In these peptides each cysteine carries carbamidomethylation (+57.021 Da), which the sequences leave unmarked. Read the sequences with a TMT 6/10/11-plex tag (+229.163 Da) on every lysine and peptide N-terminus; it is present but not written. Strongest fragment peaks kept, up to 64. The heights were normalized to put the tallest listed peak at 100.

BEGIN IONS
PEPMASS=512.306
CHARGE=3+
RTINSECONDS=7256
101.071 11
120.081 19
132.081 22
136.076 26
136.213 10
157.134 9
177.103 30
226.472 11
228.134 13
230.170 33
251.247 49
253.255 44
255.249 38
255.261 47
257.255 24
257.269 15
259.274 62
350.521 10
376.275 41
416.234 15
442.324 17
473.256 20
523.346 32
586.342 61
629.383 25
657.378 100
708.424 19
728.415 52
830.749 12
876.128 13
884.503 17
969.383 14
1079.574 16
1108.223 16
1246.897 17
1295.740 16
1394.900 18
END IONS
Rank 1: AN(+0.98)GLAAVGQFK (prob. 98%)
PTMs: deamidation on N2
Formula: C64[13C]8H117N15[15N]2O19
Calculated monoisotopic mass: 1533.8921 Da
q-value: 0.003
Protein's organism: Mytilus galloprovincialis
Order not shown by the fragments: A1-N2
What each peak is: 101.071 = Imm-Q, 120.081 = Imm-F, 228.134 = int(AVG), 230.170 = tag ion, 376.275 = y1, 416.234 = b2, 473.256 = b3, 523.346 = y2, 586.342 = b4, 629.383 = a5, 657.378 = b5, 708.424 = y4, 728.415 = b6, 884.503 = b8

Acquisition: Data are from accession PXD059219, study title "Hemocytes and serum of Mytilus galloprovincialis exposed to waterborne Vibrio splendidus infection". Biological source: Mytilus galloprovincialis. Sample conditions: run type: fraction series; material: hemocytes; tmt mix: 5 control and 5 Vibrio splendidus infected pools; fraction: high pH fraction 6. Digested with trypsin. Instrument | LTQ Orbitrap Elite.